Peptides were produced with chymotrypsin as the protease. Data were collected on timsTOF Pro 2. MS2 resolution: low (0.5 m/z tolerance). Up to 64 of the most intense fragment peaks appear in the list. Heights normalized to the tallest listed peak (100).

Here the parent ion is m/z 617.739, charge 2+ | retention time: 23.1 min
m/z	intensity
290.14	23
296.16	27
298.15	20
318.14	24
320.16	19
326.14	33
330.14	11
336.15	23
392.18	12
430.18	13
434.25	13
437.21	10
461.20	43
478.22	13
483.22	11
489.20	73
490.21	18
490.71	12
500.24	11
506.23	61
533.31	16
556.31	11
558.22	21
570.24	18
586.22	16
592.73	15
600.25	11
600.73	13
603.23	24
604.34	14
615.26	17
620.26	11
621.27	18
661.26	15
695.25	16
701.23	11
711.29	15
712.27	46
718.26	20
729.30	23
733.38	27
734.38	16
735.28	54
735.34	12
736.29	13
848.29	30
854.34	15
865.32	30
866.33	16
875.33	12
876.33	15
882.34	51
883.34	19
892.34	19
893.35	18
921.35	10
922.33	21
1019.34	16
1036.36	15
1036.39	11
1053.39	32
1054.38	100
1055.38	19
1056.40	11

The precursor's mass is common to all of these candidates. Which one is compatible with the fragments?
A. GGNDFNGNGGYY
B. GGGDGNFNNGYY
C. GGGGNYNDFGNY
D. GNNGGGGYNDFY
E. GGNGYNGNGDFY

Option C, GGGGNYNDFGNY. Tally of matched b and y ions: 2 for A, 1 for B, 10 for C, 3 for D and 4 for E.

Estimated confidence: very strong, 99%
Identified fragments:
296.16 → y2
500.24 → y4
615.26 → y5
729.30 → y6
892.34 → y7
506.23 → b6
620.26 → b7
735.28 → b8
882.34 → b9
1053.39 → b11
336.15 → y3-17
483.22 → y4-17
711.29 → y6-18
712.27 → y6-17
875.33 → y7-17
326.14 → b5-17
489.20 → b6-17
603.23 → b7-17
718.26 → b8-17
865.32 → b9-17
921.35 → b10-18
922.33 → b10-17
1036.36 → b11-17
490.21 → b6-17 isotope
866.33 → b9-17 isotope
883.34 → b9 isotope